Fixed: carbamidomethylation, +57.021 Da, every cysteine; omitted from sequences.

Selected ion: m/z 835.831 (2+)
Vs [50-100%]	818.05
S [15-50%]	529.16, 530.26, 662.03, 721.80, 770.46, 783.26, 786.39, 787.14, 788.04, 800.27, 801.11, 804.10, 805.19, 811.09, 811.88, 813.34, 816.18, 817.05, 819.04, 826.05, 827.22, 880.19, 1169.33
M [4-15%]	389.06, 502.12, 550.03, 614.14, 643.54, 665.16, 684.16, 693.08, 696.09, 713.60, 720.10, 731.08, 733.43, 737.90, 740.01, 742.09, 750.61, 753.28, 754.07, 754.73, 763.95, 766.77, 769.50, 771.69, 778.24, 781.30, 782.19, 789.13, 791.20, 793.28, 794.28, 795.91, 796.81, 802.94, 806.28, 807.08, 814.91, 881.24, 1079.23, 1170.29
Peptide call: N[+0.9840]CLLCESQDSGACR (fairly high, 90%)
Chemical formula: C62H103N21O27S3; Intensity explained: 17%; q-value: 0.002; Measured neutral mass: 1669.647 Da
Peak annotations:
| m/z | ion |
|---|---|
| 1169.33 | y10 |
| 880.19 | y8 |
| 662.03 | b5 |
| 1170.29 | y10 M+1 |
| 550.03 | y5 |
| 791.20 | b6 |
| 778.24 | y13++ |
| 665.16 | y6 |
| 389.06 | b3 |
| 793.28 | y7 |
| 881.24 | y8 M+1 |
| 502.12 | b4 |

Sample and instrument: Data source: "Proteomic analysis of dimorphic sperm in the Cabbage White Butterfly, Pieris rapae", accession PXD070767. Organism of origin: Pieris rapae rapae. Conditions of this sample: health: wild-caught adult male. The protease used was trypsin. Instrument and fragmentation method: Orbitrap Fusion Lumos, CID. The fragment scans are low resolution (about ±0.5 m/z).